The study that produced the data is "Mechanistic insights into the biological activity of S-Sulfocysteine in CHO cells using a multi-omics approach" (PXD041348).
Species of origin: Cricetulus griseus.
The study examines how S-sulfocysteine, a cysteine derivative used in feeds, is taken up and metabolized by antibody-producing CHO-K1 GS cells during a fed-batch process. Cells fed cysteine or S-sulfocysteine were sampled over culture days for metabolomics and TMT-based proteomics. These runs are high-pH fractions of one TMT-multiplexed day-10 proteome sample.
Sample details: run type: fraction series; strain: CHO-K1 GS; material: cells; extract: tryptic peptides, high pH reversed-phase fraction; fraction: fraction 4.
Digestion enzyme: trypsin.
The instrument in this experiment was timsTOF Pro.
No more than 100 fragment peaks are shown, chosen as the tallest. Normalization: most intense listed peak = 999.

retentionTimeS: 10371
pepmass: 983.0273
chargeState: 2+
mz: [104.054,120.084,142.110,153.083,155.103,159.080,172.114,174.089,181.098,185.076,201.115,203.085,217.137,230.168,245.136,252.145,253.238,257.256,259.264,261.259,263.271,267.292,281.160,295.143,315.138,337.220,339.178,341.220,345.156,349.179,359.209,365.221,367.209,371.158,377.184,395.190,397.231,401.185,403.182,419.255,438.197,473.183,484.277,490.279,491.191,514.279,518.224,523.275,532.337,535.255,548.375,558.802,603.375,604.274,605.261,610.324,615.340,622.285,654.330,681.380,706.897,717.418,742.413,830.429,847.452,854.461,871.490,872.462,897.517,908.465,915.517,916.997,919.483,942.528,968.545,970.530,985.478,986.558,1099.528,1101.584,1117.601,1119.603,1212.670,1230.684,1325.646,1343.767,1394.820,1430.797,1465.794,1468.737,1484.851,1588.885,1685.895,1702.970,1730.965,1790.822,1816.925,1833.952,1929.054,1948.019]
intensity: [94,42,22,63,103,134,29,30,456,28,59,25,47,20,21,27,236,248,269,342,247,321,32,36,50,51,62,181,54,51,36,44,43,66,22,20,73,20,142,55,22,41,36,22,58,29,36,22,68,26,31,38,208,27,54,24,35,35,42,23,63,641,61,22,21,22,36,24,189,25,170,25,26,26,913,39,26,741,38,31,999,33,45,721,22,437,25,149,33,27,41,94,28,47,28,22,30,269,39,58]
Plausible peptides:
* (+304.21)-NIANPTAMLLSASNML	99%
Modified residues: a TMTpro tag on the N-terminus
Calculated mass: 1964.0396 Da
Error: +0.2 ppm
Share of listed intensity explained: 55%
Backbone bonds with an ion: 12 of 15
Protein's organism: Cricetulus griseus
Residues the ladder does not order: P5-T6, A12-S13, N14-M15
Assignments:
377.18,y3
535.26,y5
622.29,y6
419.26,b1
532.34,b2
603.38,b3
717.42,b4
915.52,b6
986.56,b7
1117.60,b8
1230.68,b9
1343.77,b10
1430.80,b11
1588.89,b13
1833.95,b15
518.22,y5-NH3
604.27,y6-H2O
605.26,y6-NH3
830.43,y8-H2O
897.52,b6-H2O
968.55,b7-H2O
1212.67,b9-H2O
1685.90,b14-NH3
1816.93,b15-NH3
203.09,internal-AM
401.19,internal-PTAM
104.05,imm M